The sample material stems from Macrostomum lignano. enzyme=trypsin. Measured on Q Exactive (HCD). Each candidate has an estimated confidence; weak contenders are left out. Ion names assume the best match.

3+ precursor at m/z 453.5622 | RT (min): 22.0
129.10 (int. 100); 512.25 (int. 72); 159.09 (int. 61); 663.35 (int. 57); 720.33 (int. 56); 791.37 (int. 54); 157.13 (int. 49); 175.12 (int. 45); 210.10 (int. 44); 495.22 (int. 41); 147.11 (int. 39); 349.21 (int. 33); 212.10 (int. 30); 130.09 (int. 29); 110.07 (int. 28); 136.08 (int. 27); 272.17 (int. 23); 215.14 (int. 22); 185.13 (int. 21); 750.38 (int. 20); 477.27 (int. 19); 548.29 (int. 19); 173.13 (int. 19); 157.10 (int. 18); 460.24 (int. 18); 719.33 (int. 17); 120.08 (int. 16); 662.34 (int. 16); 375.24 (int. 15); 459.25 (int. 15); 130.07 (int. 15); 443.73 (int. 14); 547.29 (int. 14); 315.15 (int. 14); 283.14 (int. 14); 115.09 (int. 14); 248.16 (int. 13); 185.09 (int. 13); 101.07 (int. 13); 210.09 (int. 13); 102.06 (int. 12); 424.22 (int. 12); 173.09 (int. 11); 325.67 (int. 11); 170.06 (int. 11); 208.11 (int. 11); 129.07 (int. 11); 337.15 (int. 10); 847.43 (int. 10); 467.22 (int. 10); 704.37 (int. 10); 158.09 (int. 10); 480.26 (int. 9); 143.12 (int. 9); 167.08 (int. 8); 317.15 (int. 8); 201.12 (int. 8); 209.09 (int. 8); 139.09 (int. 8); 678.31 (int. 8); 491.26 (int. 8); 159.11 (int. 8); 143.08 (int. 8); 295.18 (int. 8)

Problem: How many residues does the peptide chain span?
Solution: 12 residues in total.

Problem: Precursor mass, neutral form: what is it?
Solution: The calculation (m/z − 1.00728) × 3 returns 1357.665 Da.

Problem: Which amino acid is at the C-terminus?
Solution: Lysine, K.

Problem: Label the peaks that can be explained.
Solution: 147.11 (y1) | 248.16 (y2) | 349.21 (y3) | 477.27 (y4) | 663.35 (y5) | 750.38 (y6) | 847.43 (y7) | 424.22 (y7^2) | 512.25 (b5) | 129.10 (y1-H2O) | 130.09 (y1-NH3) | 459.25 (y4-H2O) | 460.24 (y4-NH3) | 283.14 (b3-H2O) | 495.22 (b5-NH3) | 678.31 (b7-H2O) | 101.07 (imm(Q)) | 159.09 (imm(W))

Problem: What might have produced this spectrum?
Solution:
1) DGKPNPSWQTTK [99%]

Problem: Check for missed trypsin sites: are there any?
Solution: Count: 0.

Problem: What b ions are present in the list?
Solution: b5.

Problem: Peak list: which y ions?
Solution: y1, y2, y3, y4, y5, y6 and y7.

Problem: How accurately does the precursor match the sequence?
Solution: m/z calculated: 453.5615. Resulting error: +1.6 ppm.